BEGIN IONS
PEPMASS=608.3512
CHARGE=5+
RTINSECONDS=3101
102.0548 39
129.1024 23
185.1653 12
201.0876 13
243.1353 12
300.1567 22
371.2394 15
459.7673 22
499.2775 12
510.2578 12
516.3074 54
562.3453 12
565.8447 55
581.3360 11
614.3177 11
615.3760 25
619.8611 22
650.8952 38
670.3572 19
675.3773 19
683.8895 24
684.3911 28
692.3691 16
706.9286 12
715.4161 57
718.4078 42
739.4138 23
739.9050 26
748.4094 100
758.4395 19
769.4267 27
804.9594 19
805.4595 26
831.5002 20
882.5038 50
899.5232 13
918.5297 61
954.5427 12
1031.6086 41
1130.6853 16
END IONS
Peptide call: ITRPSDVLKLDQEIEAVVLSISVKEQK
Estimated probability: 0.99
Mods: none | Theoretical neutral mass: 3036.7071 Da | Error: +4.1 ppm | Share of listed intensity explained: 90% | Bonds covered: 16 of 26 | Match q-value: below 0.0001 | Protein match: 30S ribosomal protein S1 (Amuc_0247, B2UME1) | Residues: 309-335 | Neutral mass: 3036.720 Da
What each peak is: 102.0548 immonium E; 129.1024 y1-H2O; 201.0876 int. EA; 243.1353 int. EI; 300.1567 int. EAV; 371.2394 b3; 459.7673 y8^2; 499.2775 b13^3; 516.3074 y9^2; 562.3453 b10^2; 565.8447 y10^2; 615.3760 y11^2; 619.8611 b11^2; 650.8952 y12^2; 670.3572 b6; 675.3773 b12-NH3^2; 683.8895 b12^2; 684.3911 b12^2+i; 715.4161 y13^2; 718.4078 y6; 739.4138 b13-H2O^2; 739.9050 b13-NH3^2; 748.4094 b13^2; 769.4267 b7; 804.9594 b14^2; 805.4595 b14^2+i; 831.5002 y7; 882.5038 b8; 918.5297 y8; 954.5427 b17^2; 1031.6086 y9; 1130.6853 y10

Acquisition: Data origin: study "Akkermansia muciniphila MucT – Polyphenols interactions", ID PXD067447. Source organism: Akkermansia muciniphila ATCC BAA-835. Sample details: strain: MucT (ATCC BAA-835); material: cells; medium: basal medium; treatment: vehicle control; time: 12 h. The protease here was trypsin. Instrument and fragmentation method: Orbitrap Exploris 480, HCD.